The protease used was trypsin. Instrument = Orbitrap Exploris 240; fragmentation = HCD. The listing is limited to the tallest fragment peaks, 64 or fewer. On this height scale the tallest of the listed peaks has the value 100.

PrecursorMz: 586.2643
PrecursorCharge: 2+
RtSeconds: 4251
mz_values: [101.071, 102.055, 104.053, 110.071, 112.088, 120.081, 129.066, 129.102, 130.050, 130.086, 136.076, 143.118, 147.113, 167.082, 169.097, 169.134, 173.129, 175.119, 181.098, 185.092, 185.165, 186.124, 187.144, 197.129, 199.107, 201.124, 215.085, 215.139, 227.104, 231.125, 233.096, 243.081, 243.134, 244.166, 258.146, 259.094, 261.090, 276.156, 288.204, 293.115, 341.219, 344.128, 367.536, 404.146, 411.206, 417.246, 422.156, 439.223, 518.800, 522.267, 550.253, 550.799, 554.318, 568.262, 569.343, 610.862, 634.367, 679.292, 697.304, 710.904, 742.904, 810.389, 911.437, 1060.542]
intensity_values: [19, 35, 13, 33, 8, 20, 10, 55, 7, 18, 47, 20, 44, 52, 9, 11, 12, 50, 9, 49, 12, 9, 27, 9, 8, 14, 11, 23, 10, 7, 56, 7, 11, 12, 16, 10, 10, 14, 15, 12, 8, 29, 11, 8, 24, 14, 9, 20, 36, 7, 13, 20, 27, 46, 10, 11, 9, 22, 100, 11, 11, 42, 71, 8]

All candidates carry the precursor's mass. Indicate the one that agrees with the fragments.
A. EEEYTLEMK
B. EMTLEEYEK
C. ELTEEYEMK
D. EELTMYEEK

Candidate B: EMTLEEYEK. Matching the b and y ions to the spectrum gives 2 for A, 8 for B, 2 for C and 4 for D.

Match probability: 99%
Peak labels: y1 +K (147.113), y2 +E (276.156), y3 +Y (439.223), y4 +E (568.262), y5 +E (697.304), y6 +L (810.389), y7 +T (911.437), b2 +EM (261.090), y1-H2O (129.102), y1-NH3 (130.086), y2-H2O (258.146), y4-H2O (550.253), y5-H2O (679.292), b2-H2O (243.081), b3-H2O (344.128), a1 (102.055), a2 (233.096), TL-CO internal (187.144), TL-H2O internal (197.129), TL internal (215.139), LE internal (243.134), EE internal (259.094), EY internal (293.115), EEY-H2O internal (404.146), EEY internal (422.156), M immonium (104.053), Y immonium (136.076)